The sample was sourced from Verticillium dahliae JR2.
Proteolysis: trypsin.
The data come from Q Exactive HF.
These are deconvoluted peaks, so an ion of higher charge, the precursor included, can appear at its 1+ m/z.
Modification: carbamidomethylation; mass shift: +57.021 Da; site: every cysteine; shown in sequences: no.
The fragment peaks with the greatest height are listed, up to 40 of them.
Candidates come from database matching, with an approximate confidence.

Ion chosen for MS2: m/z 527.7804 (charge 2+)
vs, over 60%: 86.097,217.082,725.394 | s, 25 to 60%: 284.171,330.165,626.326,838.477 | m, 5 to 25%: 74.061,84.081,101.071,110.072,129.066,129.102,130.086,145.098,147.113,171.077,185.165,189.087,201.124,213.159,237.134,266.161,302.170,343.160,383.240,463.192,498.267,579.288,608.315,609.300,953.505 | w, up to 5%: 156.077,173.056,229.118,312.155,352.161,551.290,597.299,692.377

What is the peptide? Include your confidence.
TDIVQDVHK (very high)

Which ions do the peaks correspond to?
147.113 y1, 284.171 y2, 383.240 y3, 498.267 y4, 626.326 y5, 725.394 y6, 838.477 y7, 953.505 y8, 217.082 b2, 330.165 b3, 129.102 y1-H2O, 130.086 y1-NH3, 266.161 y2-H2O, 608.315 y5-H2O, 609.300 y5-NH3, 312.155 b3-H2O, 74.061 a1, 189.087 a2, 302.170 a3, 185.165 int(IV-CO), 201.124 int(DI-CO), 213.159 int(IV), 229.118 int(DI), 237.134 int(VH), 343.160 int(VQD), 352.161 int(DVH), 84.081 Imm-K-NH3, 86.097 Imm-L/I, 101.071 Imm-Q, 110.072 Imm-H

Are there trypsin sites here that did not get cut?
No missed sites.